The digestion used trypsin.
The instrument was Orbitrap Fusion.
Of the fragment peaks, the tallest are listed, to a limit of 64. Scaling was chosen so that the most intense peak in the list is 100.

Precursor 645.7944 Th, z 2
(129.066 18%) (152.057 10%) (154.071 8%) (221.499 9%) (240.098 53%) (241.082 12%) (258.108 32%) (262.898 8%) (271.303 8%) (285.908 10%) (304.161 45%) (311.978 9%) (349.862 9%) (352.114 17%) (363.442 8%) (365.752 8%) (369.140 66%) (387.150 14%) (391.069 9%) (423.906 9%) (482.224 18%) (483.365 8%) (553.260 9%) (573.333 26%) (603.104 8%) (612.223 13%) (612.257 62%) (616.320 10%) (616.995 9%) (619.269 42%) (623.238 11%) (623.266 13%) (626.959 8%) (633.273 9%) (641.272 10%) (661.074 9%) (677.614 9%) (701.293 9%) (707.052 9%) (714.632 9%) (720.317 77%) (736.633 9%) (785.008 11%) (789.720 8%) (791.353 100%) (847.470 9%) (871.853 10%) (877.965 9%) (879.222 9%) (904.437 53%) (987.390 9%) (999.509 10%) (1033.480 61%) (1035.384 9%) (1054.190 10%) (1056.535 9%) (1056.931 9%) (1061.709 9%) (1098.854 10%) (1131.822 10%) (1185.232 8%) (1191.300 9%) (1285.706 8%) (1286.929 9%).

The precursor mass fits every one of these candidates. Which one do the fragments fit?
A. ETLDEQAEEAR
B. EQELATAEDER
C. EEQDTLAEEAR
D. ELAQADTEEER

Final answer: B, EQELATAEDER. For the b and y ions, the match counts are 0 for A, 8 for B, 2 for C and 1 for D.

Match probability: 0.99
Ions assigned: b2-H2O at 240.098, b2-NH3 at 241.082, b2 at 258.108, y2 at 304.161, b3-H2O at 369.140, b3 at 387.150, b4-H2O at 482.224, b5-H2O at 553.260, y5 at 619.269, y6 at 720.317, y7 at 791.353, y8 at 904.437, y9 at 1033.480